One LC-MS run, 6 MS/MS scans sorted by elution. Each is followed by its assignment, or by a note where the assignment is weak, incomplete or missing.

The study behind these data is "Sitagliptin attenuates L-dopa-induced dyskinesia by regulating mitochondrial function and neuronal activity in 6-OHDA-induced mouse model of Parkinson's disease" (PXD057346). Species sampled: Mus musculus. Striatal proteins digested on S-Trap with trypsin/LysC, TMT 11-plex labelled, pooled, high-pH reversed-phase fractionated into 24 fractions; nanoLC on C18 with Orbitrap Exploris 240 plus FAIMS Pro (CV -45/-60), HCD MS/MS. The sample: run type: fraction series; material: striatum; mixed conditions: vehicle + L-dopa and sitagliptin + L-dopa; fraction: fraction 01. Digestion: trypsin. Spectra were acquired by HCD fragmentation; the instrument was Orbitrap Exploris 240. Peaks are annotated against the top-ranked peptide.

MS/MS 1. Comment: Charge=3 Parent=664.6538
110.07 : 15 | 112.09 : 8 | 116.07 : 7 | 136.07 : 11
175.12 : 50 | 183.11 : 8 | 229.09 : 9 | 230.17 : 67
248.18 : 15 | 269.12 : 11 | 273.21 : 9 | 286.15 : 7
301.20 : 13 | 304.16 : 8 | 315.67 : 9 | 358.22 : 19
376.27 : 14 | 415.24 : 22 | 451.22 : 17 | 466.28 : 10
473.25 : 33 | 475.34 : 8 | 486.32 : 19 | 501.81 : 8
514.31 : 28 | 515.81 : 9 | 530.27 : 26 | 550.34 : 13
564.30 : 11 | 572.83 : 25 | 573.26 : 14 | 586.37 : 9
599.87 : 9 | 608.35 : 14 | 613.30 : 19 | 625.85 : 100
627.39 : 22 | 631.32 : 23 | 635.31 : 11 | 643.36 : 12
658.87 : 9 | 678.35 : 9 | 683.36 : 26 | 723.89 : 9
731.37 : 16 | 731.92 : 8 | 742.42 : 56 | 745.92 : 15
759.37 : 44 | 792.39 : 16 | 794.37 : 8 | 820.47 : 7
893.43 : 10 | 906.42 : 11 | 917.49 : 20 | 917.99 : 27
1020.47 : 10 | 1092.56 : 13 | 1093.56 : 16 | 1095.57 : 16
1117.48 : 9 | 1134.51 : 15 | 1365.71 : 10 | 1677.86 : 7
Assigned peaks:
ion	m/z
y1+ +R	175.12
y2+ +E	304.16
y3+ +F	451.22
y4+ +I	564.30
y5+ +N	678.35
y6+ +N	792.39
y7+ +N	906.42
y8+ +N	1020.47
y9+ +N	1134.51
b1+ +(+229.16)-Q	358.22
b2+ +N(+0.98)	473.25
b3+ +G	530.27
b4+ +T	631.32
b5+ +Q	759.37
y2-H2O+	286.15
y9-NH3+	1117.48
b4-H2O+	613.30
a5+	731.37
immonium R-NH3	112.09
cleaved tag	230.17
Proposed peptide: (+229.16)-QN(+0.98)GTQVNNNNNIFER
Probability correct: 0.99
Other contenders: none close
Precursor error: -13.2 ppm
Explained intensity: 37%
Organism: Mus musculus
Observed mass: 1990.940 Da

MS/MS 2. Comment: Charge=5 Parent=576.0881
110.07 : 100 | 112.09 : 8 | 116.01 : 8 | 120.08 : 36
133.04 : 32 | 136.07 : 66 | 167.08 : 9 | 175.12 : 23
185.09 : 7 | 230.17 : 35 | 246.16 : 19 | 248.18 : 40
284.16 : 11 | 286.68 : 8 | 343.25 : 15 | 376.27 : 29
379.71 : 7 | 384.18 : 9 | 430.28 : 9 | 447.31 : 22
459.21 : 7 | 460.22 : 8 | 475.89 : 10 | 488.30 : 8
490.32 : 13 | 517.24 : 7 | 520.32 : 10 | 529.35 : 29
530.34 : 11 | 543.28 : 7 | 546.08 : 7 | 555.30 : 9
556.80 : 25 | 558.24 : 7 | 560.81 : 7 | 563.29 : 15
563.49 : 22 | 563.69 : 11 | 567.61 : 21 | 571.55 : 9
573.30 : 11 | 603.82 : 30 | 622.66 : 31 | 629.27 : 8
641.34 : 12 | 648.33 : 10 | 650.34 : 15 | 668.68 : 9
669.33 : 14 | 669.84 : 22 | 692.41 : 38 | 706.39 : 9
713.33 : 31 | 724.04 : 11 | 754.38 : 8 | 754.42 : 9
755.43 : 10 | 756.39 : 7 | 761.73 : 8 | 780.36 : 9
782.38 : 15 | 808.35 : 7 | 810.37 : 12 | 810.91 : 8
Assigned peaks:
ion	m/z
y1+ +K(+229.16)	376.27
y2+ +A	447.31
y8++	603.82
y9++ +M	669.33
b1+ +(+229.16)-I	343.25
b3+ +DD	573.30
b10++	713.33
b10+++	475.89
b18+++	810.37
a2+	430.28
immonium H	110.07
immonium R-NH3	112.09
immonium C(cam)	133.04
cleaved tag	230.17
y9++ M+1	669.84
Proposed peptide: (+229.16)-IDDGHRLC(+57.02)NDLMSC(+57.02)VQERAK(+229.16) with an M+1 precursor
Probability correct: 0.70
Other contenders: none close
Observed mass: 2875.404 Da (M+1 peak)

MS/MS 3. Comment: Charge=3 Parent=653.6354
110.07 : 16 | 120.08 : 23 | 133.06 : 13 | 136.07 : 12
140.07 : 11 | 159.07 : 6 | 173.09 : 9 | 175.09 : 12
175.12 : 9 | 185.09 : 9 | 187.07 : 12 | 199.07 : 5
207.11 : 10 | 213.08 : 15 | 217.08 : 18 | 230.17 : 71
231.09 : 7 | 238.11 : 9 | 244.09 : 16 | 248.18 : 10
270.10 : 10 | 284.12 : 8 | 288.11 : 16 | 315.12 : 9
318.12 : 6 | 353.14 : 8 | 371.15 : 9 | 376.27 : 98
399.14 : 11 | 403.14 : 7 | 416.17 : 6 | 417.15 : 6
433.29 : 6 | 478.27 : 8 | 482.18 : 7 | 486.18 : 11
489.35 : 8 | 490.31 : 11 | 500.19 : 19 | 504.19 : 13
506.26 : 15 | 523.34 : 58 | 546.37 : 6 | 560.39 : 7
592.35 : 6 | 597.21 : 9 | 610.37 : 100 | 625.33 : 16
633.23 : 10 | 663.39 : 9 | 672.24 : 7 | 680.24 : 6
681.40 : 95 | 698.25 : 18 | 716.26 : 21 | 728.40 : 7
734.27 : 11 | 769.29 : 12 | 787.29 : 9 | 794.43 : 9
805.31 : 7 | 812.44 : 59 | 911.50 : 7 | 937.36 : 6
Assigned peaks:
ion	m/z
y1+ +K(+229.16)	376.27
y2+ +F	523.34
y3+ +S	610.37
y4+ +A	681.40
y5+ +M	812.44
y6+ +V	911.50
b2+ +ET	231.09
b4+ +AD	417.15
b6+ +TD	633.23
b7+ +T	734.27
b8+ +A	805.31
y3-H2O+	592.35
y4-H2O+	663.39
y5-H2O+	794.43
b2-H2O+	213.08
b3-H2O+	284.12
b4-H2O+	399.14
b5-H2O+	500.19
b7-H2O+	716.26
b8-H2O+	787.29
int AS	159.07
int TA	173.09
int AD	187.07
int DT-H2O	199.07
int DT	217.08
int DQ	244.09
int TAD-H2O	270.10
int TAD	288.11
int ADQ	315.12
int TDT	318.12
int ADTD	403.14
int TADQ	416.17
immonium F	120.08
cleaved tag	230.17
Proposed peptide: ETADTDTADQVMASFK(+229.16)
Probability correct: 0.99
Other contenders: none close
Precursor error: -15.2 ppm
Explained intensity: 72%
Organism: Mus musculus
Observed mass: 1957.884 Da

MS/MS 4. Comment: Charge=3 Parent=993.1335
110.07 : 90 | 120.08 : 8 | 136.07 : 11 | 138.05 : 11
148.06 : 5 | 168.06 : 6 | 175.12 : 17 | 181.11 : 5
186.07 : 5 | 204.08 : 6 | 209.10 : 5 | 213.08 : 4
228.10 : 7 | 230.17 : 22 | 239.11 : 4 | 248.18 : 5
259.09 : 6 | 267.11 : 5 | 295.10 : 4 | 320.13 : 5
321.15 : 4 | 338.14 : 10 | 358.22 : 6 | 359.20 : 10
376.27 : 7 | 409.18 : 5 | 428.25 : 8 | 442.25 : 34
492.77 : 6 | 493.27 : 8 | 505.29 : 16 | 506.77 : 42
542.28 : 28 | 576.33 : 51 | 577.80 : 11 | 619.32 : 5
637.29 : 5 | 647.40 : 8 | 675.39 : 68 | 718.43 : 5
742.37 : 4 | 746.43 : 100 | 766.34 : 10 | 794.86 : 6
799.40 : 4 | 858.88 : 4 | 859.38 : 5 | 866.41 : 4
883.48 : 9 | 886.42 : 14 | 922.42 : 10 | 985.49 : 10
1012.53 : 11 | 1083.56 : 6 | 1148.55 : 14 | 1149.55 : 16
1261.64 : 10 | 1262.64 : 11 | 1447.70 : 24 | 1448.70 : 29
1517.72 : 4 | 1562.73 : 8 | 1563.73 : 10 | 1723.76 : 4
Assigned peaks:
ion	m/z
y1+ +R	175.12
y6+	742.37
y7+ +G	799.40
y8+ +S	886.42
y9+ +V	985.49
y10+ +Y	1148.55
y11+ +I	1261.64
y13+ +GE	1447.70
y14+ +N(+0.98)	1562.73
b2+ +(+229.16)-GA	358.22
b3+ +F	505.29
b4+ +A	576.33
b5+ +V	675.39
b6+ +A	746.43
b7+ +H	883.48
b7++	442.25
b8+ +E	1012.53
b8++	506.77
b9+ +A	1083.56
b9++	542.28
b10++ +A	577.80
b15++	858.88
y2-NH3+	321.15
b11-H2O++	619.32
a5+	647.40
a6+	718.43
int AH-CO	181.11
int AH	209.10
int HE-CO	239.11
int HE	267.11
int AHE-H2O	320.13
int AHE	338.14
int AHEA	409.18
immonium H	110.07
immonium F	120.08
immonium Y	136.07
cleaved tag	230.17
b15++ M+1	859.38
y10+ M+1	1149.55
y11+ M+1	1262.64
y13+ M+1	1448.70
y14+ M+1	1563.73
Proposed peptide: (+229.16)-GAFAVAHEAATC(+57.02)N(+0.98)GEIYVSGGSLFYR
Probability correct: 0.90
Other contenders: none close
Precursor error: -16.5 ppm
Explained intensity: 84%
Organism: Mus musculus
Observed mass: 2976.379 Da

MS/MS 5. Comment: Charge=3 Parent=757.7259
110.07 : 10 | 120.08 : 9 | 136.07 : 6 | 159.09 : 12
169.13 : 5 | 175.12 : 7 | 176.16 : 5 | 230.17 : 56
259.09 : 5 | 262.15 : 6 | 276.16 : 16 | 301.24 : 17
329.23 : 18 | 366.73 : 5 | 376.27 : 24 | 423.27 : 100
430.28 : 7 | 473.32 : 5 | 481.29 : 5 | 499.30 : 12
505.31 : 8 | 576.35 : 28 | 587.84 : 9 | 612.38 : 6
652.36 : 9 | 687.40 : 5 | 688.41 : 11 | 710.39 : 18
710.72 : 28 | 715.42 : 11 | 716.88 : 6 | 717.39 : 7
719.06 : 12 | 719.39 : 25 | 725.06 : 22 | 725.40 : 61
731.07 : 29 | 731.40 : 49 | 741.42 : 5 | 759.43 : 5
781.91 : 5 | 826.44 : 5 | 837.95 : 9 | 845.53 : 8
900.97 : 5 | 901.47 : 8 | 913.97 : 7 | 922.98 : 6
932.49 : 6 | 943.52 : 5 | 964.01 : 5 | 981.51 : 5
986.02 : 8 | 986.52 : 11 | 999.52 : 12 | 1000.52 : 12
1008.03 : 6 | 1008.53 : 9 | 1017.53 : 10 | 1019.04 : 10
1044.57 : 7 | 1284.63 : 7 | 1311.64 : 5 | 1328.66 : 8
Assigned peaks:
ion	m/z
y1+ +K(+229.16)	376.27
y2+ +E	505.31
y3+ +A	576.35
y4++ +R	366.73
y5+ +L	845.53
y5++	423.27
y8++ +LTD	587.84
y9++ +E	652.36
y10++ +E	716.88
y12++ +LE	837.95
b1+ +(+229.16)-V	329.23
b2+ +T	430.28
y4-NH3+	715.42
y6-NH3+	943.52
y7-NH3+	1044.57
y14-H3PO4++	922.98
b3-H3PO4+	499.30
b4-H3PO4+	612.38
b5-H3PO4+	741.42
b10-H3PO4+	1328.66
a1+	301.24
precursor-H3PO4+++	725.06
int EE	259.09
cleaved tag	230.17
y10++ M+1	717.39
Proposed peptide: (+229.16)-VTS(+79.97)LEEELTDLRAEK(+229.16)
Probability correct: 0.98
Other contenders: none close
Precursor error: -11.2 ppm
Explained intensity: 46%
Organism: Mus musculus
Observed mass: 2270.156 Da

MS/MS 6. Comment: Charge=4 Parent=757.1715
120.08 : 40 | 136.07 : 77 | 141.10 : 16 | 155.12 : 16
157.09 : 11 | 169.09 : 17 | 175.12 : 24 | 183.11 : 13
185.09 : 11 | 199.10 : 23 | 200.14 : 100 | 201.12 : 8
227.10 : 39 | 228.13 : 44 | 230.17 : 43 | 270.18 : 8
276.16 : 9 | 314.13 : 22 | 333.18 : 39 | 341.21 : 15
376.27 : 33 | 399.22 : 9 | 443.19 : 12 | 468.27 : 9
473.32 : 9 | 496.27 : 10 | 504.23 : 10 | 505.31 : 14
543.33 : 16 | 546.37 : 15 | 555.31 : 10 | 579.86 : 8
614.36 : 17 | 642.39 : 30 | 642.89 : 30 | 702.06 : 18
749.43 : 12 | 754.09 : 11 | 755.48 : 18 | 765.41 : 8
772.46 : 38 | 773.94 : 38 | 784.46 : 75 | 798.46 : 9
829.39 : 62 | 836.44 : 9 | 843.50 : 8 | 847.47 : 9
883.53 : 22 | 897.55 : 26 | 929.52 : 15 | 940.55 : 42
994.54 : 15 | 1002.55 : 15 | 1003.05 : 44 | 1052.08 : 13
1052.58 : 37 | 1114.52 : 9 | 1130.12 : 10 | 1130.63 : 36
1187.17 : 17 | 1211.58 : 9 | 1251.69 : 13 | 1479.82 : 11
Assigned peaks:
ion	m/z
y1+ +R	175.12
y3+ +AS	333.18
y9++	642.89
y12++ +VPD	798.46
y15++ +FFN	1002.55
y16++ +V	1052.08
y18++ +GV	1130.12
b2+ +NL	228.13
b3+ +I	341.21
y11-NH3+	1479.82
a2+	200.14
int LGV	270.18
int SPE	314.13
int ELGV	399.22
int PELGV	496.27
immonium F	120.08
cleaved tag	230.17
Proposed peptide: NLISPELGVVFFNVPDK(+229.16)LRLPDASR
Probability correct: 0.90
Other contenders: none close
Precursor error: -13.0 ppm
Explained intensity: 30%
Organism: Mus musculus
Observed mass: 3024.657 Da